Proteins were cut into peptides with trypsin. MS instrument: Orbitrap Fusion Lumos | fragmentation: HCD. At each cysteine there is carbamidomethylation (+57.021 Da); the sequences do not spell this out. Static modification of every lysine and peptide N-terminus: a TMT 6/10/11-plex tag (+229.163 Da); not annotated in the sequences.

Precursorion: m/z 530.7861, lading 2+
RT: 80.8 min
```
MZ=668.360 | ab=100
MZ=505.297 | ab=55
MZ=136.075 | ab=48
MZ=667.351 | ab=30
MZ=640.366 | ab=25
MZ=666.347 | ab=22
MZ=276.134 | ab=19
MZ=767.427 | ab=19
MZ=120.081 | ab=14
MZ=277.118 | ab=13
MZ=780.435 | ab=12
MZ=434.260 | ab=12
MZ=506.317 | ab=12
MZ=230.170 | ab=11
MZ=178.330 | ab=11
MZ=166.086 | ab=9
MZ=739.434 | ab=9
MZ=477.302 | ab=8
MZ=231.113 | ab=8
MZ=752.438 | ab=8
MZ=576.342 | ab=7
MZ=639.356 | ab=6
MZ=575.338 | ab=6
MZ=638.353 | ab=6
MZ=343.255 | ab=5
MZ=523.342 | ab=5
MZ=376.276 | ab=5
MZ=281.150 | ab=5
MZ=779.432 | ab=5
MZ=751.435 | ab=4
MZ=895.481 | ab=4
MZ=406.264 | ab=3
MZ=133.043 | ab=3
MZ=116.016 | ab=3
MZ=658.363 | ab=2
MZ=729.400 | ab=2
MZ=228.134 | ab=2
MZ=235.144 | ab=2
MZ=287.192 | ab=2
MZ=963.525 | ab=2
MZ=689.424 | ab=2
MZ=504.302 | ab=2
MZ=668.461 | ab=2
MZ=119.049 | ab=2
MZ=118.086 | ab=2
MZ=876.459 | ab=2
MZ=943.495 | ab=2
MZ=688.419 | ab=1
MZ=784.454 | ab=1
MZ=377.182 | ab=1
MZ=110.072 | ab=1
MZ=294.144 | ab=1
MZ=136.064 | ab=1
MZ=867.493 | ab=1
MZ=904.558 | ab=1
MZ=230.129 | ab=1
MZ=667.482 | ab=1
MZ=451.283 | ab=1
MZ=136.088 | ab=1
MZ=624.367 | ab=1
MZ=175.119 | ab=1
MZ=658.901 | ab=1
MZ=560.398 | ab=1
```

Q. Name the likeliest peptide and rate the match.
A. GFAYVQF, secure

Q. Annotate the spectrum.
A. 120.081 (imm. F), 136.075 (imm. Y), 166.086 (y(1)), 228.134 (internal VQ), 230.170 (intact tag), 276.134 (y(2)-H2O), 277.118 (y(2)-NH3), 287.192 (b(1)), 294.144 (y(2)), 406.264 (a(2)), 434.260 (b(2)), 477.302 (a(3)), 505.297 (b(3)), 640.366 (a(4)), 668.360 (b(4)), 739.434 (a(5)), 767.427 (b(5)), 867.493 (a(6)), 895.481 (b(6))

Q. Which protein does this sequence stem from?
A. Serine/arginine-rich splicing factor 10 (SRSF10, O75494), residues 52 to 58 (shared; other genes: 1).

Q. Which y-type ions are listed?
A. y1 and y2.

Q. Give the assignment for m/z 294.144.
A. The ion y(2) accounts for m/z 294.144: the last 2 residues (QF), charge 1+.